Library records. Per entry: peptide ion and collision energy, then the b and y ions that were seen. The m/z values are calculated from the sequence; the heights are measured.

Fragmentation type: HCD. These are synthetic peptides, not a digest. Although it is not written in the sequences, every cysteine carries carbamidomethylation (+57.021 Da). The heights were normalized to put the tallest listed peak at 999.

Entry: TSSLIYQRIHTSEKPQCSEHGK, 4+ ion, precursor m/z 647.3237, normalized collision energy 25
147.113	36 = y1
189.087	113 = b2
204.134	20 = y2
276.119	44 = b3
389.203	47 = b4
470.236	19 = y4
471.709	27 = y8^2
502.287	35 = b5
623.999	60 = b16^3
641.315	211 = y16^3
643.793	999 = y11^2
694.317	55 = y12^2
695.669	335 = y17^3
733.364	319 = y18^3
762.847	29 = y13^2
771.059	116 = y19^3
795.053	34 = b20^3
800.069	479 = y20^3
829.080	58 = y21^3
942.410	33 = y8

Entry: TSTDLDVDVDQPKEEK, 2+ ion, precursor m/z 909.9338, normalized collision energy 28
147.113	106 = y1
189.087	242 = b2
276.155	137 = y2
290.135	31 = b3
405.162	393 = b4
518.246	154 = b5
533.293	61 = y4
544.267	69 = y9^2
593.801	47 = y10^2
630.346	999 = y5
633.273	339 = b6
651.315	59 = y11^2
707.857	191 = y12^2
732.341	163 = b7
758.404	298 = y6
765.370	135 = y13^2
815.894	323 = y14^2
836.881	18 = b15^2
847.368	144 = b8
859.410	104 = y15^2
873.431	422 = y7
946.436	60 = b9
972.500	361 = y8
1061.463	71 = b10
1087.527	882 = y9
1186.595	490 = y10
1189.522	39 = b11
1301.622	753 = y11
1414.706	199 = y12
1529.733	134 = y13
1543.712	51 = b14
1630.781	55 = y14
1672.755	29 = b15

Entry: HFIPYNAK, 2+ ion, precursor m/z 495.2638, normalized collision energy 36
147.113	293 = y1
218.150	250 = y2
248.139	36 = b4^2
285.135	999 = b2
296.658	7 = y5^2
332.193	330 = y3
353.200	5 = y6^2
386.692	4 = b6^2
398.219	579 = b3
422.211	5 = b7^2
495.256	213 = y4
495.271	213 = b4
592.309	740 = y5
658.335	130 = b5
705.393	170 = y6
772.378	41 = b6
843.415	8 = b7
852.461	55 = y7

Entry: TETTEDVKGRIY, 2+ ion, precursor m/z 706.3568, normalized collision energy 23
182.081	14 = y1
231.098	267 = b2
295.165	40 = y2
332.145	109 = b3
433.193	42 = b4
451.266	42 = y3
490.264	30 = y8^2
508.288	440 = y4
540.788	185 = y9^2
559.278	282 = b10^2
562.235	56 = b5
591.312	999 = y10^2
615.820	678 = b11^2
636.383	342 = y5
655.833	117 = y11^2
677.262	166 = b6
735.451	273 = y6
776.331	118 = b7
850.478	285 = y7
904.426	51 = b8
979.521	202 = y8
1080.568	152 = y9
1117.548	39 = b10
1181.616	243 = y10